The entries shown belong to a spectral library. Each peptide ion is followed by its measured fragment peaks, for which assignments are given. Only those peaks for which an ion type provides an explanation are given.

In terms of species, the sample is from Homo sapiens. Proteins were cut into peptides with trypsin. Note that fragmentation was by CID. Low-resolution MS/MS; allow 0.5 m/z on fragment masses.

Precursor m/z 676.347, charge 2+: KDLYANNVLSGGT
303.16,0.338 (y4-H2O+)
416.25,0.384 (y5-H2O+)
434.34,0.209 (y5+)
520.34,0.358 (b4+)
591.35,0.304 (b5+)
617.12,0.745 (b12++)
629.33,0.213 (y7-H2O+)
630.37,0.240 (y7-NH3+)
647.36,0.418 (y7+)
814.37,0.170 (y9-H2O+)
832.45,0.214 (y9+)
918.48,0.581 (b8+)
919.48,0.270 (b8+ isotope)
1031.63,1.000 (b9+)
1032.60,0.431 (b9+ isotope)
1118.62,0.454 (b10+)
1119.61,0.212 (b10+ isotope)
1175.65,0.200 (b11+)
P(correct): 99%